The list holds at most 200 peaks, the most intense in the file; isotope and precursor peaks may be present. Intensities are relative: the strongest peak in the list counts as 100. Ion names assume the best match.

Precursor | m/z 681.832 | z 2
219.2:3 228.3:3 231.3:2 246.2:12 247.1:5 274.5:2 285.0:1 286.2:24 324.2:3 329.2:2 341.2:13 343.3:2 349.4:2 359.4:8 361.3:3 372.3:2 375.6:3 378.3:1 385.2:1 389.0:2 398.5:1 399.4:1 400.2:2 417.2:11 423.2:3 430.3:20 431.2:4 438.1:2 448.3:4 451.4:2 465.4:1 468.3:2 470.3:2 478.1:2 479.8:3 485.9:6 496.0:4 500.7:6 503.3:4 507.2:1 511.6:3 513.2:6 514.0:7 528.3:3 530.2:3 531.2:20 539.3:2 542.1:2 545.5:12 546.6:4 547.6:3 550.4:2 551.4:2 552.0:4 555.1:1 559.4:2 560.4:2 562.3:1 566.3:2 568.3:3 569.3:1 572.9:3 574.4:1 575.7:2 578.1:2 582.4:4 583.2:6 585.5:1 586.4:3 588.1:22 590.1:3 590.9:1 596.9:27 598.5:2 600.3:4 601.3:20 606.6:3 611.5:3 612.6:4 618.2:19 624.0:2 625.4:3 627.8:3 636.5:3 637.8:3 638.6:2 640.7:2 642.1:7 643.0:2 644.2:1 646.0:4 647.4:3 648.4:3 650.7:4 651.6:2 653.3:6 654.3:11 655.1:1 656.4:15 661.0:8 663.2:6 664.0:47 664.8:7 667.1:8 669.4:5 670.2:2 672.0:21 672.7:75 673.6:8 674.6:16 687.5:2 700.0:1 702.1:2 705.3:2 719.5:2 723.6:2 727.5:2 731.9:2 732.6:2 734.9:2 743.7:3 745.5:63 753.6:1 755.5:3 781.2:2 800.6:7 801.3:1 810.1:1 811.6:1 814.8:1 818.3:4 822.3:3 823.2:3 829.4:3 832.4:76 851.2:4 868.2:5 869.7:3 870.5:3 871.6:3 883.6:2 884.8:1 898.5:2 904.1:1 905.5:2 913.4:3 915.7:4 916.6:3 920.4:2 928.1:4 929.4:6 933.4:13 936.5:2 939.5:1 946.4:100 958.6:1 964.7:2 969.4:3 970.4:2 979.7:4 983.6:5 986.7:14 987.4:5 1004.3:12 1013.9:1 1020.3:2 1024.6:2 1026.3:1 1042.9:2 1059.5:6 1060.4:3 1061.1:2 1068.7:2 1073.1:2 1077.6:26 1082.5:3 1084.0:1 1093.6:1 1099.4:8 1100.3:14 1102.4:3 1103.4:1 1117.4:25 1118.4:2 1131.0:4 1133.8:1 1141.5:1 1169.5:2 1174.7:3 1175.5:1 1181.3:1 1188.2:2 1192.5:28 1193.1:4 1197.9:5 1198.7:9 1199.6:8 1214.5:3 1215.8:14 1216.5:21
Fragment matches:
- y2 +VK, 246.2
- y4 +AI, 430.3
- y5 +D, 545.5
- y7 +AE, 745.5
- y8 +S, 832.4
- y9 +N, 946.4
- y10 +M, 1077.6
- y11 +D, 1192.5
- y11 2+, 596.9
- b3 +GLD, 286.2
- b4 +M, 417.2
- b5 +N, 531.2
- b6 +S, 618.2
- b8 +AE, 818.3
- b9 +D, 933.4
- b10 +A, 1004.3
- b11 +I, 1117.4
- b12 +V, 1216.5
- y3-H2O, 341.2
- y5-NH3, 528.3
- y6-H2O, 656.4
- y10-H2O, 1059.5
- b5-H2O, 513.2
- b6-H2O, 600.3
- b6-NH3, 601.3
- b10-NH3, 987.4
- b11-H2O, 1099.4
- parent-H2O 2+, 672.7
- y4 isotope, 431.2
- y5 isotope, 546.6
- b11 isotope, 1118.4
Call: GLDMNSAEDAIVK, probability 0.99
Modifications: none | Elemental formula: C56H95N15O22S | Calculated monoisotopic mass: 1361.6497 Da | Order not fixed by the main ion series: G1-L2, A7-E8

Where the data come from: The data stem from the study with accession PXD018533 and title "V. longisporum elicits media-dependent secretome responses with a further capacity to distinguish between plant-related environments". This sample is of Verticillium longisporum origin. Supernatant proteins precipitated with TCA/acetone, separated by 12% SDS-PAGE, lanes cut into ten slices, in-gel trypsin digestion; C18 PepMap nano-LC with LTQ Velos Pro MS/MS; Proteome Discoverer Sequest/Mascot search, spectral counting. Conditions of this sample: strain: Vl43; material: culture supernatant (exoproteome); medium: simulated xylem medium; time: 4 days in test medium after 4 days pre-culture. Protease: trypsin. Acquisition: CID on LTQ Orbitrap Velos. Fragment tolerance: 0.5 m/z.